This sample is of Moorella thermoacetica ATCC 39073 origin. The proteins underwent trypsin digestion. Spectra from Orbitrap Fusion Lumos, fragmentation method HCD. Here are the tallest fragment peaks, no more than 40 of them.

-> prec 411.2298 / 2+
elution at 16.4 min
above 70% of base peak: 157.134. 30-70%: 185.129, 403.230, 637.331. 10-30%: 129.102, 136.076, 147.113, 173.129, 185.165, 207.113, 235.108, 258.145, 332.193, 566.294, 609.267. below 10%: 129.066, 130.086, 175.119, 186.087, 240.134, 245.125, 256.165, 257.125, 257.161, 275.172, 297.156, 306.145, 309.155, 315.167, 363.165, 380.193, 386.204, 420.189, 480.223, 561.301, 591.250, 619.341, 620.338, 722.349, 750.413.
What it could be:
- ALAYAGQK (prob. 99%)
Modifications: none
Calculated monoisotopic mass: 820.4443 Da
Bonds covered: 7 of 7
Order not shown by the fragments: none
Peak annotations:
m/z 157.134: a2
m/z 637.331: y6
m/z 403.230: y4
m/z 185.129: b2
m/z 566.294: y5
m/z 332.193: y3
m/z 235.108: AY internal
m/z 207.113: AY-CO internal
m/z 136.076: immonium Y
m/z 129.102: y1-H2O
m/z 258.145: y2-NH3
m/z 147.113: y1
m/z 257.125: AGQ internal
m/z 306.145: AYA internal
m/z 315.167: y3-NH3
m/z 257.161: y2-H2O
m/z 275.172: y2
m/z 386.204: y4-NH3
m/z 256.165: b3
m/z 186.087: GQ internal
m/z 750.413: y7
m/z 363.165: AYAG internal
m/z 420.189: YAGQ internal
m/z 129.066: AG internal
m/z 130.086: y1-NH3